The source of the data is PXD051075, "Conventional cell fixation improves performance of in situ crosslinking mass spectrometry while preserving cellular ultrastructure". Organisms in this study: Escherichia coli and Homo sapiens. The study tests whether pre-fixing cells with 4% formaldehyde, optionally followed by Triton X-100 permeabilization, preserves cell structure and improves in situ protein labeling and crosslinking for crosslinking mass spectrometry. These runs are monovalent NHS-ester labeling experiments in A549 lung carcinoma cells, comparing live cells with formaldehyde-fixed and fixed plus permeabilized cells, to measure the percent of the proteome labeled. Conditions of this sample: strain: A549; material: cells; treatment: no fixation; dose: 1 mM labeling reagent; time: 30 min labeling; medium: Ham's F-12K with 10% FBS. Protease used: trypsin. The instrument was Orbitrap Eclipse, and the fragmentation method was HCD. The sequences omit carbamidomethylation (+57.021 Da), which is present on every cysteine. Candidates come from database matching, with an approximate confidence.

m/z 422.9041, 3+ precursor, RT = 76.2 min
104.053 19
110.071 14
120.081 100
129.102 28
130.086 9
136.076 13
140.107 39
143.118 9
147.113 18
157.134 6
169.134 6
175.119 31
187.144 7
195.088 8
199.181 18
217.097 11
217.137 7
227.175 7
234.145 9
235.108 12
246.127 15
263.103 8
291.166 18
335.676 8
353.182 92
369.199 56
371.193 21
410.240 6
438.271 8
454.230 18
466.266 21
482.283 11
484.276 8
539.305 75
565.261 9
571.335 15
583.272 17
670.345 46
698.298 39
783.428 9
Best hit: EGK(+56.03)LIMGIGHR - strong, 85%
Modified residues: propionylation on K3
Precursor mass error: -0.8 ppm
Explained intensity: 51%
Backbone bonds with an ion: 7 of 10
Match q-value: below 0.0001
From protein: ATP-citrate synthase (ACLY, P53396)
Protein's organism: Homo sapiens
Assignments:
mz,ion
104.053,Imm-M
110.071,Imm-H
175.119,y1
195.088,internal GH
199.181,internal LI-CO
227.175,internal LI
335.676,y6^2
353.182,b3-H2O
369.199,y3
371.193,b3
466.266,b4-H2O
482.283,y4
484.276,b4
539.305,y5
670.345,y6
783.428,y7